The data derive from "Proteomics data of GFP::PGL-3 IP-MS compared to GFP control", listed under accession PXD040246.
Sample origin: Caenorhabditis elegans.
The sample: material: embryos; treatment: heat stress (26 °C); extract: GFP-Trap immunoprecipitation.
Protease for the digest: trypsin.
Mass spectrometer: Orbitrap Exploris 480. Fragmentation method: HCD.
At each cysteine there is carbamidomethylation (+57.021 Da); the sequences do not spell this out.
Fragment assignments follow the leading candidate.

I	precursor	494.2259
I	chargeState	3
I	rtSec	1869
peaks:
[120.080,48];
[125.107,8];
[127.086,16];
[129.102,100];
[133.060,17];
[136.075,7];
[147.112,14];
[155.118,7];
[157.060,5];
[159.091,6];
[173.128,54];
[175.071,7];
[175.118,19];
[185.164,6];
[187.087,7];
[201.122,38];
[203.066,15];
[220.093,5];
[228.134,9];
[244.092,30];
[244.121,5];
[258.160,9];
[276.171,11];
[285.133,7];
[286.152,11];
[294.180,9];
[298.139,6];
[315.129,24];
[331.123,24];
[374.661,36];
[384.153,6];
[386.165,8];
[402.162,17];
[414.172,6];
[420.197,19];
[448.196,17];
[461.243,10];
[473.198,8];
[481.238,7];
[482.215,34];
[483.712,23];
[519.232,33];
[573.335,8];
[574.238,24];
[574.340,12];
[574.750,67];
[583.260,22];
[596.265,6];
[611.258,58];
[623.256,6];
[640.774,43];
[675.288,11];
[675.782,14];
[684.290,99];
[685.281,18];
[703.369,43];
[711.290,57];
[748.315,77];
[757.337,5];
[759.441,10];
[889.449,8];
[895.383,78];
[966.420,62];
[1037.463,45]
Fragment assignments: 120.080 (immonium F) | 173.128 (a2) | 175.071 (internal-SD-28) | 175.118 (y1) | 201.122 (b2) | 203.066 (internal-SD) | 244.092 (internal-DQ) | 285.133 (internal-FH) | 298.139 (b3-18) | 315.129 (internal-DQA) | 331.123 (internal-SDQ) | 374.661 (y5(2+)) | 386.165 (internal-DQAA) | 402.162 (internal-SDQA) | 414.172 (internal-FHE) | 448.196 (y6(2+)) | 482.215 (y3) | 483.712 (y7(2+)) | 519.232 (y8(2+)) | 574.750 (y9-17(2+)) | 583.260 (y9(2+)) | 611.258 (y4) | 640.774 (y10(2+)) | 675.288 (y11-18(2+)) | 675.782 (y11-17(2+)) | 684.290 (y11(2+)) | 748.315 (y5) | 895.383 (y6) | 966.420 (y7) | 1037.463 (y8)
Top hit: LSDQAAFHEFCR
Match confidence: 0.99
Mods: only the fixed ones; Intensity explained: 67%; Cleavages seen: 10 of 11; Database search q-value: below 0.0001; Protein: Exportin-7 (xpo-7, Q18476); Protein positions: 324-335; Precursor neutral mass: 1479.656 Da; Order not fixed by the main ion series: F10-C11